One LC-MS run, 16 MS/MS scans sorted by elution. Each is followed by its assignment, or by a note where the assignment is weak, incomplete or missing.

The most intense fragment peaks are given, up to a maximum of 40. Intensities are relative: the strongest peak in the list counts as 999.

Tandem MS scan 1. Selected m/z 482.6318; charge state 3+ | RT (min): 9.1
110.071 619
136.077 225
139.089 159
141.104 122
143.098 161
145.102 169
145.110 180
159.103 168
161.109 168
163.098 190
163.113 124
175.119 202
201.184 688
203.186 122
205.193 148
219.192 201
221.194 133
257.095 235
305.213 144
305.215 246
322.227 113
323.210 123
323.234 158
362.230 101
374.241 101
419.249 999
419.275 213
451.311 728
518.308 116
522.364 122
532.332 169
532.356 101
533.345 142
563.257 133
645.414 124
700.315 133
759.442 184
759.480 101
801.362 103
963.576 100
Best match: (itraq8)-NLINHVK(itraq8)
Conf.: 0.80
Fragment ions: 110.071 -> immonium H | 419.249 -> b1 | 451.311 -> y1 | 532.332 -> b2 | 645.414 -> b3

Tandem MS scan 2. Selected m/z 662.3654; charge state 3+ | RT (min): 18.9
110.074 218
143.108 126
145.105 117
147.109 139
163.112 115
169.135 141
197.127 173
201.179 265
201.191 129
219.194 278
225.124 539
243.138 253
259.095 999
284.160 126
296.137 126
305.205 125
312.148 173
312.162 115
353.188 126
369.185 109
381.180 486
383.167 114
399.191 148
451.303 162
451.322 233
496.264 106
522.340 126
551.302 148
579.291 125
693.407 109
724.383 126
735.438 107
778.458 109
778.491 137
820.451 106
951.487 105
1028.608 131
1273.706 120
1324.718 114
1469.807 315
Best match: (ac)-SISSVPVSSAHLQQAK(itraq8)
Conf.: 0.65
Fragment ions: 225.124 -> b2-18 | 243.138 -> b2 | 284.160 -> int SVP | 312.148 -> b3-18 | 383.167 -> int SSAH | 399.191 -> b4-18 | 451.322 -> y1 | 778.458 -> y4 | 1028.608 -> y6 | 1273.706 -> y9 | 1469.807 -> y11

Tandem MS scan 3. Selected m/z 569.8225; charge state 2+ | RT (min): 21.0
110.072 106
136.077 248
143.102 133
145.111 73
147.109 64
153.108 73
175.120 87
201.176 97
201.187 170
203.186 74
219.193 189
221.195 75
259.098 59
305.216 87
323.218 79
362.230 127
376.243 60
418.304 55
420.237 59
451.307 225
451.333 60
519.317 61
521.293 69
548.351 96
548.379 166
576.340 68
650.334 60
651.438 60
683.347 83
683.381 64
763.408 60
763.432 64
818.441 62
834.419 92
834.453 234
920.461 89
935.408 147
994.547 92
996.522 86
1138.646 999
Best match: (itraq8)-ALEAFQR
Conf.: 0.70
Fragment ions: 175.120 -> y1 | 305.216 -> whole tag | 376.243 -> b1 | 521.293 -> y4 | 650.334 -> y5 | 763.408 -> y6

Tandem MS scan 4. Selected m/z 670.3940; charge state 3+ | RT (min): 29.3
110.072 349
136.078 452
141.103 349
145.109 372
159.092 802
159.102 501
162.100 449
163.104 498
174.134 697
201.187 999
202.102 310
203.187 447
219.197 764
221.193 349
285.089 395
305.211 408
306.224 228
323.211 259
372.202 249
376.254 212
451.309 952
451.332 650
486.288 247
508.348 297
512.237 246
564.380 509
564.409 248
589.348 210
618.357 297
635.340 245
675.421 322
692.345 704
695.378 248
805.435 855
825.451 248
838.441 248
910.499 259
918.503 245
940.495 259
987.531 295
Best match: (itraq8)-SQDGILSQAQLIK(itraq8)
Conf.: 0.75
Fragment ions: 305.211 -> whole tag | 564.409 -> y2 | 635.340 -> b3 | 692.345 -> b4 | 805.435 -> b5 | 918.503 -> b6 | 987.531 -> b7-18

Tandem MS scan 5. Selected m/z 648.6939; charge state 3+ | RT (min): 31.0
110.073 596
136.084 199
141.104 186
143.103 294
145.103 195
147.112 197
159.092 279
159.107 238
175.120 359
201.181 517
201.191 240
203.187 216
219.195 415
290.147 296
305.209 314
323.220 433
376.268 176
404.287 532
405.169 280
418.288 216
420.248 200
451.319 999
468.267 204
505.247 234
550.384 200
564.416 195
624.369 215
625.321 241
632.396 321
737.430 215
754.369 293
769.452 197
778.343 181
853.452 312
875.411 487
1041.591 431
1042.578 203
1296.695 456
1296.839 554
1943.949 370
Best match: (itraq8)-YVGITGPVVEHIEAR
Conf.: 0.35
Fragment ions: 110.073 -> immonium H | 175.120 -> y1 | 468.267 -> b1 | 624.369 -> b3 | 853.452 -> y7

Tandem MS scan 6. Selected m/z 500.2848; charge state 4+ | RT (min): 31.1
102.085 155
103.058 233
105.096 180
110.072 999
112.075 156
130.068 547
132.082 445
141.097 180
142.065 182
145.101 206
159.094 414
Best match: (itraq8)-VRSAFTVRVQSPFTV
Conf.: 0.60
Fragment ions: no assignments

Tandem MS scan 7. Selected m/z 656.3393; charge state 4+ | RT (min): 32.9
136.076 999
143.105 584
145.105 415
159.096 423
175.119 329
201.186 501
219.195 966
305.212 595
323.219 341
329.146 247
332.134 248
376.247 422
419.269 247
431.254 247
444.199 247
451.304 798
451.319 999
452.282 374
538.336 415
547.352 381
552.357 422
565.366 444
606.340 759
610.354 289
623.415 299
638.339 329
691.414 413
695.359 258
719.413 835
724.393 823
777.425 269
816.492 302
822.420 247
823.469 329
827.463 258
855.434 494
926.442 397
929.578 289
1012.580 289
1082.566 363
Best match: (itraq8)-AFSNMAVGYNNVDVNVATK(itraq8)
Conf.: 0.90
Fragment ions: 136.076 -> immonium Y | 305.212 -> whole tag | 329.146 -> int NVD | 376.247 -> b1 | 451.319 -> y1 | 552.357 -> y2 | 610.354 -> b3 | 623.415 -> y3 | 724.393 -> b4 | 855.434 -> b5 | 1082.566 -> b8

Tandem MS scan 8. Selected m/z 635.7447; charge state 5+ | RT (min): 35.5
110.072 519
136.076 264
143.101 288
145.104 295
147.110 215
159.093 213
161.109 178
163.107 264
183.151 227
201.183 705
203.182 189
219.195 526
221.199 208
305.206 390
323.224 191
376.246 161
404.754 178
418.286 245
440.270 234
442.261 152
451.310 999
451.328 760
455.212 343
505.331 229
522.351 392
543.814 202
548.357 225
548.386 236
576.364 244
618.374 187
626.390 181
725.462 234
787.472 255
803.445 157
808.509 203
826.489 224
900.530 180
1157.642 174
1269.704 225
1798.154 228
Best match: (itraq8)-HLAVTPYATSSVPIEDVASPAELAK(itraq8)
Conf.: 0.90
Fragment ions: 110.072 -> immonium H | 136.076 -> immonium Y | 404.754 -> b5-18^2 | 442.261 -> b1 | 451.310 -> y1 | 455.212 -> int PIED | 505.331 -> y2-17 | 522.351 -> y2 | 543.814 -> b7^2 | 626.390 -> b3 | 725.462 -> b4 | 808.509 -> b5-18 | 826.489 -> b5 | 1157.642 -> b8

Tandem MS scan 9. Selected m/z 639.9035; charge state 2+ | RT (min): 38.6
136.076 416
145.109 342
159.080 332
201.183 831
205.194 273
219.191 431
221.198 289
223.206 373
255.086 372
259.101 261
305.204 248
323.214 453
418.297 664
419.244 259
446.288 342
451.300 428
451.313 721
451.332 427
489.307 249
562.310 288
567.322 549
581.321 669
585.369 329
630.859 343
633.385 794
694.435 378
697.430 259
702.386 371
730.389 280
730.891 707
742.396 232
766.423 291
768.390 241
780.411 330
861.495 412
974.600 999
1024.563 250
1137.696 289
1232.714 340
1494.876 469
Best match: unassigned

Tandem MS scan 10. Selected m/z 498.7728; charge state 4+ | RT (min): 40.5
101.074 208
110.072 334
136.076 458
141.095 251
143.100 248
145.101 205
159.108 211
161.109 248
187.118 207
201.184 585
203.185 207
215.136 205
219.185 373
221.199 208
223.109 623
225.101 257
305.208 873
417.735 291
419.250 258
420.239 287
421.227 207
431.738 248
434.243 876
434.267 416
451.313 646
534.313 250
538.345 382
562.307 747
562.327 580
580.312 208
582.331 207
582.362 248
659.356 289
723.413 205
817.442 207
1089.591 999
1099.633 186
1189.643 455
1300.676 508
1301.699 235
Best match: (itraq8)-EQIQELIDHMK(itraq8)
Conf.: 0.70
Fragment ions: 110.072 -> immonium H | 305.208 -> whole tag | 434.243 -> b1 | 451.313 -> y1 | 534.313 -> a2 | 562.307 -> b2 | 582.362 -> y2 | 659.356 -> y8^2 | 1189.643 -> y7 | 1300.676 -> y8-17

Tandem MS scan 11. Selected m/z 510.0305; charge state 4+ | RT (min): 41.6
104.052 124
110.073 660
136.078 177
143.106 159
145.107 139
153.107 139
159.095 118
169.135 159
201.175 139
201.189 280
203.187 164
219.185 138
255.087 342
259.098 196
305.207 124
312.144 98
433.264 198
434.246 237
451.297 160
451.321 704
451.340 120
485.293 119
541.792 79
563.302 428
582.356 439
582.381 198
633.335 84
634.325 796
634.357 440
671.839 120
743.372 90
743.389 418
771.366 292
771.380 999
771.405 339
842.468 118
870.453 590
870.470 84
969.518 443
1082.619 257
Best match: (itraq8)-EEAHVVLMELMK(itraq8)
Conf.: 0.95
Fragment ions: 104.052 -> immonium M | 110.073 -> immonium H | 451.321 -> y1 | 563.302 -> b2 | 582.356 -> y2 | 634.325 -> b3 | 771.405 -> b4 | 842.468 -> a5 | 870.470 -> b5 | 969.518 -> b6 | 1082.619 -> b7

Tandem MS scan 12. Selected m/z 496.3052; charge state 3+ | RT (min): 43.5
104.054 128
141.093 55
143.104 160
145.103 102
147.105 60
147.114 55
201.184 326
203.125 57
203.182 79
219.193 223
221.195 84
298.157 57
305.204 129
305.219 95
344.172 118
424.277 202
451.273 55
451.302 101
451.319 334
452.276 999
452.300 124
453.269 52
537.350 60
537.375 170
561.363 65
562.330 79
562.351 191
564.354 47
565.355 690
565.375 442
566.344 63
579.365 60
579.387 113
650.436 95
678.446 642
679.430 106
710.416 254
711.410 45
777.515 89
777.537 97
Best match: (itraq8)-FLLVMQK(itraq8)
Conf.: 0.95
Fragment ions: 104.054 -> immonium M | 451.319 -> y1 | 452.276 -> b1 | 453.269 -> y5-17^2 | 537.375 -> a2 | 561.363 -> y2-18 | 562.351 -> y2-17 | 565.375 -> b2 | 579.387 -> y2 | 678.446 -> b3 | 710.416 -> y3 | 777.515 -> b4

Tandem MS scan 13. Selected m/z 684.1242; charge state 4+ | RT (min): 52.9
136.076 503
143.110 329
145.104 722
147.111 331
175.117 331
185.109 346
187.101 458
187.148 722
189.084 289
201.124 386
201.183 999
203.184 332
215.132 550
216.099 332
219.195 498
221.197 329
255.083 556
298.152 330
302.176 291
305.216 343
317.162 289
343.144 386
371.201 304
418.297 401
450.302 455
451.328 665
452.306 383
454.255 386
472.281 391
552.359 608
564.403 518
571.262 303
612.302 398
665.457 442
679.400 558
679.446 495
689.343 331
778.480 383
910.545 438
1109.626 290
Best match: (itraq8)-IGNLHAEEGGMNNSARLTIK(itraq8)
Conf.: 0.45
Fragment ions: 418.297 -> b1 | 564.403 -> y2 | 665.457 -> y3 | 910.545 -> b6

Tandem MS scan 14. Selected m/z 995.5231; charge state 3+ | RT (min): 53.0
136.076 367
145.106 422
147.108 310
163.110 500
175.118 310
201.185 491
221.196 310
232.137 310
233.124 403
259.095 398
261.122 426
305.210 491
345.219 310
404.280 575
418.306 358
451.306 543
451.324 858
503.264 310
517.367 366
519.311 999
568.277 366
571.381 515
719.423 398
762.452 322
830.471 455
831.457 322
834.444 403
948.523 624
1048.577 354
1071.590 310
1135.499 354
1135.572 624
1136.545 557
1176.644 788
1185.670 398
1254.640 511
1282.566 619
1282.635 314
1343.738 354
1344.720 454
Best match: (itraq8)-VDSLDEDGFPYVSANLQSGDIIIGR
Conf.: 0.90
Fragment ions: 136.076 -> immonium Y | 175.118 -> y1 | 232.137 -> y2 | 305.210 -> whole tag | 345.219 -> y3 | 404.280 -> b1 | 519.311 -> b2 | 571.381 -> y5 | 719.423 -> b4 | 830.471 -> y8 | 834.444 -> b5 | 1185.670 -> y11 | 1282.635 -> b9 | 1343.738 -> y13

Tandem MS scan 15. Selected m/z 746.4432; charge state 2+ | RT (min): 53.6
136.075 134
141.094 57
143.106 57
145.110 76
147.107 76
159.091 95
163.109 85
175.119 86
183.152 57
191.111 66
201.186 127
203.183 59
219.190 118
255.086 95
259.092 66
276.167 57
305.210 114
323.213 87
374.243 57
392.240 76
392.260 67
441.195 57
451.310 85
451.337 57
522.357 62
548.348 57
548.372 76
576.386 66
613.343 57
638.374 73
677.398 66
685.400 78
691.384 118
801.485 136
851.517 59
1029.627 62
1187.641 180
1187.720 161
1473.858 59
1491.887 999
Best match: (itraq8)-SALDLLLWTR
Conf.: 0.75
Fragment ions: 159.091 -> immonium W | 175.119 -> y1 | 276.167 -> y2 | 305.210 -> whole tag | 392.240 -> b1 | 548.372 -> a3 | 691.384 -> b4 | 801.485 -> y6 | 1029.627 -> y8

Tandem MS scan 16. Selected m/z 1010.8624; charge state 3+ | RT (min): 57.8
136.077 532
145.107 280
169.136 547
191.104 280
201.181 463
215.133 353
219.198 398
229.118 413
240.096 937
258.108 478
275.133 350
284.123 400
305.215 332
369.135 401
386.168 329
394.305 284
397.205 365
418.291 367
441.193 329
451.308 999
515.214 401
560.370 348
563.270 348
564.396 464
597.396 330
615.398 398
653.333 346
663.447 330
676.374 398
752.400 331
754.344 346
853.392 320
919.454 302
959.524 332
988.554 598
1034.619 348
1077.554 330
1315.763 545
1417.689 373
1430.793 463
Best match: (ac)-SQQEYGYAIELYLDPALENQVLK(itraq8)
Conf.: 0.90
Fragment ions: 136.077 -> immonium Y | 240.096 -> b2-18 | 258.108 -> b2 | 284.123 -> int DPA | 369.135 -> b3-17 | 386.168 -> b3 | 397.205 -> int LDPA | 515.214 -> b4 | 564.396 -> y2 | 1034.619 -> y6 | 1315.763 -> y9 | 1430.793 -> y10

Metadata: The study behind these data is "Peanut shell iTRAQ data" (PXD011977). Source organism: Arachis hypogaea. Proteomic identification and quantitation of peanut shells under different treatment conditions. Samples were iTRAQ-labelled, pooled into two multiplexed sets, and each set was separated into high-pH reversed-phase fractions analysed by LC-MS/MS. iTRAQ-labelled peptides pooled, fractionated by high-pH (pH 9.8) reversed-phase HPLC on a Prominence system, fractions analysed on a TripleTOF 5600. Sample details: run type: fraction series; material: shell; extract: high-pH reversed-phase peptide fraction; itraq channels: mixed treatment conditions. The protein sample was treated with trypsin for digestion. The data come from TripleTOF 5600.